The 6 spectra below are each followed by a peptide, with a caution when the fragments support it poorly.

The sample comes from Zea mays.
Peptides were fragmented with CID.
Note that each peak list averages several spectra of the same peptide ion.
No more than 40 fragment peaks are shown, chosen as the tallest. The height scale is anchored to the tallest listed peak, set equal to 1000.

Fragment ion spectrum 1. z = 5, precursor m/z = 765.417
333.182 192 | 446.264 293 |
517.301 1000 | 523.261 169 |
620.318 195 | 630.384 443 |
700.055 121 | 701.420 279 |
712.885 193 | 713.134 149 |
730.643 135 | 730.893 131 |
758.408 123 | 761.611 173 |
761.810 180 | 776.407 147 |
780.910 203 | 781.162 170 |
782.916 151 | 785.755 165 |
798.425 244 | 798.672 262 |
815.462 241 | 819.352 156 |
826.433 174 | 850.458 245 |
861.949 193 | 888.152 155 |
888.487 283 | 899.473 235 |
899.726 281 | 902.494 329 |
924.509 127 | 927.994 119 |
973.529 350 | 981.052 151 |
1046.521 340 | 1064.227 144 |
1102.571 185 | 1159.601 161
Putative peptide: LIYRPDTGEILGVHILGLHAADLIHEASSLLFTHT
Estimated probability: 0.60
Interpreted peaks: 973.529 [b27+++], 761.810 [precursor-H2O^5], 523.261 [b9++], 785.755 [b22+++], 981.052 [b18++], 782.916 [b14++], 924.509 [b17++], 758.408 [b6+], 700.055 [b19+++]

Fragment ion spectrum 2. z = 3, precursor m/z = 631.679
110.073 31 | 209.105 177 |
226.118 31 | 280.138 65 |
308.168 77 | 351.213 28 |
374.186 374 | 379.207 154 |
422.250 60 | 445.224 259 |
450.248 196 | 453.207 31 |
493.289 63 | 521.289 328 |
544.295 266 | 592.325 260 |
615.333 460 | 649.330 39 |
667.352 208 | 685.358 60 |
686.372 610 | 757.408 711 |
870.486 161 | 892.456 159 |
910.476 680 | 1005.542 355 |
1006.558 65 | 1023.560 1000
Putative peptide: LTGGGPTTPAGLIAAAVAHAF
Estimated probability: 0.90
Interpreted peaks: 1023.560 [b12+], 757.408 [y8+], 910.476 [b11+], 686.372 [y7+], 615.333 [y6+], 374.186 [y3+], 1005.542 [b12-H2O+], 544.295 [y5+], 445.224 [y4+], 667.352 [b8-H2O+], 209.105 [internal AH], 870.486 [y9+], 892.456 [b11-H2O+], 379.207 [y8++], 308.168 [y6++], 1006.558 [b12-H2O+ iso1], 685.358 [b8+], 110.073 [imm. H], 226.118 [internal PAG]

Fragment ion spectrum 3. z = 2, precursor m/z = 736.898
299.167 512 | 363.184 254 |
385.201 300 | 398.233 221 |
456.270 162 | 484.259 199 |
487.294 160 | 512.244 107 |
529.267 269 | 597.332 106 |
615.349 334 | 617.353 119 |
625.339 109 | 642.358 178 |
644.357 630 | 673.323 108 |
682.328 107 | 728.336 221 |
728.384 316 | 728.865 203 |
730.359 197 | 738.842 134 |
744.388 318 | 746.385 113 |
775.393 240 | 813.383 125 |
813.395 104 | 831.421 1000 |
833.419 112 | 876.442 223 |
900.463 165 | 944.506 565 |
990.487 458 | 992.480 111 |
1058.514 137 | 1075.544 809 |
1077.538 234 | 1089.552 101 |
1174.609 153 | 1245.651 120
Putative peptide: LNAVMLSEGAGAAIR
Estimated probability: 0.99
Interpreted peaks: 831.421 [y9+], 1075.544 [y11+], 944.506 [y10+], 299.167 [b3+], 615.349 [y7+], 744.388 [y8+], 728.384 [precursor-NH3++], 529.267 [b5+], 398.233 [b4+], 642.358 [b6+], 487.294 [y5+], 1174.609 [y12+], 1058.514 [y11-NH3+], 1245.651 [y13+], 625.339 [b6-NH3+], 512.244 [b5-NH3+]

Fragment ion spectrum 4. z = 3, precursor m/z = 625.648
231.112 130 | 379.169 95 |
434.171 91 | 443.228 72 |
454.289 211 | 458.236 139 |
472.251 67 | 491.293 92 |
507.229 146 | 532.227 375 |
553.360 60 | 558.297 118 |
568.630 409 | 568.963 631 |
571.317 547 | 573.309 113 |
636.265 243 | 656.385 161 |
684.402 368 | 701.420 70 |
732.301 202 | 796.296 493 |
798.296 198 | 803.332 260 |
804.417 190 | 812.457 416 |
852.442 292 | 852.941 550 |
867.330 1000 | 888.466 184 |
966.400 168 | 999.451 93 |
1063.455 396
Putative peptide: MVVQLIQPVAC(cam)EQGM(ox)R
Estimated probability: 0.99
Interpreted peaks: 867.330 [y7+], 571.317 [b5+], 796.296 [y6+], 812.457 [b7+], 1063.455 [y9+], 532.227 [y9++], 684.402 [b6+], 803.332 [y7-CH4SO+], 636.265 [y5+], 454.289 [internal VQLI], 732.301 [y6-CH4SO+], 966.400 [y8+], 507.229 [y4+], 458.236 [b4+], 231.112 [b2+], 379.169 [y3+], 999.451 [y9-CH4SO+], 434.171 [y7++], 443.228 [y4-CH4SO+]

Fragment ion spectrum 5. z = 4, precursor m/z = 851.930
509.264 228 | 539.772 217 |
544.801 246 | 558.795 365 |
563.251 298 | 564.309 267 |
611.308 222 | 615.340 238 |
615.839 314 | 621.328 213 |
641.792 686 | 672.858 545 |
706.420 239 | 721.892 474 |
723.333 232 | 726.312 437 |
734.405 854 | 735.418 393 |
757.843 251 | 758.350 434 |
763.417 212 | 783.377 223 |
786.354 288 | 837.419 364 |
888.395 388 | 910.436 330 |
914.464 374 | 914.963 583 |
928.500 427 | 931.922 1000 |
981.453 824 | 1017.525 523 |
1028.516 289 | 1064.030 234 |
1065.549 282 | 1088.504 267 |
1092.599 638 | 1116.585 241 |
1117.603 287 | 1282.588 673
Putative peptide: LLHEAGLPEGVLN(deam)VVSGFGPTAGAALC(cam)SHMGVDK
Estimated probability: 0.90
Interpreted peaks: 931.922 [y19++], 734.405 [b7+], 981.453 [y20++], 672.858 [b13++], 1017.525 [b10+], 758.350 [y15++ iso1], 735.418 [b7+ iso1], 888.395 [y18++], 558.795 [b11++], 615.839 [b12++ iso1], 786.354 [y16++], 1117.603 [b11+ iso1], 564.309 [b5+], 1088.504 [y22++], 757.843 [y15++], 1116.585 [b11+], 706.420 [a7+], 615.340 [b12++], 509.264 [b10++], 621.328 [b6+], 763.417 [b15-NH3++]

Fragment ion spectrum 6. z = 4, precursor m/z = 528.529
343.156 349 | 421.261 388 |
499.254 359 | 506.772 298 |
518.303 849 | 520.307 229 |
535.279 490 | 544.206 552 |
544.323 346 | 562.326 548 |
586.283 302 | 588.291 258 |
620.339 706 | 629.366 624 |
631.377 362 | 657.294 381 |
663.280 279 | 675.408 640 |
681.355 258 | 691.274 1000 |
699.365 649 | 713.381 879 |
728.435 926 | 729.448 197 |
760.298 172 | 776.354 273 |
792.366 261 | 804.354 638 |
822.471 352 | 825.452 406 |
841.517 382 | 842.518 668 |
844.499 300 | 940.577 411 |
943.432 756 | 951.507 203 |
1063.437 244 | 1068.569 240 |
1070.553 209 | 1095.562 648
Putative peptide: LIGAHYDFVSGEFLTWKK
Estimated probability: 0.90
Interpreted peaks: 1095.562 [y9+], 675.408 [y5+], 562.326 [y4+], 822.471 [y6+], 586.283 [y14+++], 951.507 [y7+]